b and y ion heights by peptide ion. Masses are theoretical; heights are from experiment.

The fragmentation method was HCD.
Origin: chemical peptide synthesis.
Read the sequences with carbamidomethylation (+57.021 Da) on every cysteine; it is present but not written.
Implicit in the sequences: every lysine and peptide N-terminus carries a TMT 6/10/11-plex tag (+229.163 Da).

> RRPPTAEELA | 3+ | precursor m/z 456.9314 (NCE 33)
203.139	3	y2
454.785	1	b6^2+
519.306	19	b7^2+
542.372	1	b2
583.828	100	b8^2+
640.370	9	b9^2+

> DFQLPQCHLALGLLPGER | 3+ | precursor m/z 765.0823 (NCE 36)
175.119	17	y1
345.197	8	b1
361.183	1	y3
458.236	27	y4
492.266	9	b2
571.320	9	y5
588.348	4	y11^2+
620.324	54	b3
628.308	36	b8^2+
668.364	2	y12^2+
684.404	8	y6
684.850	22	b9^2+
720.369	23	b10^2+
733.408	100	b4
741.425	49	y7
776.911	6	b11^2+
780.919	5	y14^2+
805.422	9	b12^2+
830.461	3	b5
837.461	2	y15^2+
854.509	42	y8
861.964	3	b13^2+
918.506	1	b14^2+
925.547	89	y9
958.520	27	b6
1038.631	44	y10
1118.550	29	b7
1175.690	14	y11
1255.609	1	b8
1335.720	6	y12
1463.779	2	y13
1560.832	5	y14

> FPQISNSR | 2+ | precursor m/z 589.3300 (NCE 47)
175.119	65	y1
262.151	19	y2
376.194	9	y3
377.239	100	b1
401.214	2	y7^2+
463.226	18	y4
474.291	8	b2
576.310	14	y5
602.350	47	b3
704.369	8	y6
715.434	5	b4
801.421	40	y7

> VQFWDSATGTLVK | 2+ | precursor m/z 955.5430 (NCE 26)
329.239	56	b1
376.276	92	y1
457.297	41	b2
475.344	29	y2
588.428	16	y3
604.366	35	b3
689.476	7	y4
746.497	22	y5
790.445	20	b4
847.545	21	y6
905.472	100	b5
918.582	11	y7
992.504	12	b6
1005.614	80	y8
1063.541	19	b7
1120.641	28	y9
1164.589	14	b8
1221.610	6	b9
1306.720	24	y10
1322.658	13	b10
1435.742	12	b11
1453.789	22	y11
1534.810	30	b12
1581.847	24	y12

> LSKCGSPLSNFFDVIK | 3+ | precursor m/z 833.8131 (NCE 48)
343.254	40	b1
376.276	100	y1
394.276	6	b3^2+
430.286	16	b2
474.291	8	b4^2+
489.360	40	y2
502.802	16	b5^2+
546.318	34	b6^2+
588.428	24	y3
594.844	4	b7^2+
651.386	7	b8^2+
694.902	5	b9^2+
703.455	10	y4
751.924	5	b10^2+
787.544	4	b3
850.524	6	y5
947.575	2	b4
997.592	2	y6
1004.596	4	b5
1091.628	4	b6

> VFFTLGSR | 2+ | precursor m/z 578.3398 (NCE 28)
175.119	56	y1
262.151	3	y2
319.172	6	y3
329.239	100	b1
432.257	6	y4
476.307	21	b2
533.304	11	y5
623.375	14	b3
680.373	15	y6
724.423	22	b4
827.441	55	y7
837.507	21	b5
894.529	14	b6
981.561	18	b7

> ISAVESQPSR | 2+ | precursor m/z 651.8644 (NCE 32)
175.119	52	y1
343.254	50	b1
359.204	17	y3
430.286	17	b2
487.262	6	y4
501.323	15	b3
574.294	48	y5
600.392	27	b4
703.337	14	y6
729.434	58	b5
802.405	12	y7
816.466	22	b6
873.442	21	y8
944.525	41	b7
960.474	100	y9

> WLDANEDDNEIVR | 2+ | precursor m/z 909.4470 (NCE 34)
175.119	71	y1
274.187	13	y2
387.271	28	y3
416.250	71	b1
516.314	7	y4
529.334	28	b2
630.357	100	y5
644.361	87	b3
715.398	23	b4
745.384	55	y6
829.441	21	b5
860.411	18	y7
958.483	12	b6
989.453	6	y8
1073.510	14	b7
1103.496	9	y9
1174.533	66	y10
1188.537	23	b8
1289.560	19	y11
1302.580	10	b9
1402.645	21	y12
1431.623	11	b10
1544.707	2	b11
1643.775	10	b12

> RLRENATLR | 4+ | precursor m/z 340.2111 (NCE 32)
175.119	100	y1
193.639	9	b1^2+
219.157	6	b3^3+
262.171	12	b4^3+
288.203	93	y2
300.186	20	b5^3+
323.865	2	b6^3+
328.232	3	b3^2+
357.547	10	b7^3+
386.271	3	b1
389.251	76	y3
392.753	17	b4^2+
395.242	4	b8^3+
449.775	11	b5^2+
460.288	22	y4
485.293	7	b6^2+
486.783	20	y8^2+
499.355	3	b2
535.817	7	b7^2+
574.331	16	y5
703.373	8	y6

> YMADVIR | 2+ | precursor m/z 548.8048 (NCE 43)
175.119	100	y1
288.203	9	y2
387.271	69	y3
393.234	27	b1
502.298	4	y4
524.274	20	b2
573.336	5	y5
595.311	14	b3
704.376	8	y6
710.338	100	b4
809.406	10	b5

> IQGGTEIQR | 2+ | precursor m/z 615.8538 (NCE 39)
175.119	74	y1
303.178	11	y2
343.254	57	b1
416.262	39	y3
471.313	30	b2
528.334	8	b3
545.304	3	y4
585.356	15	b4
646.352	3	y5
686.403	25	b5
703.373	6	y6
760.395	30	y7
815.446	100	b6
888.453	58	y8
928.530	27	b7
1056.589	21	b8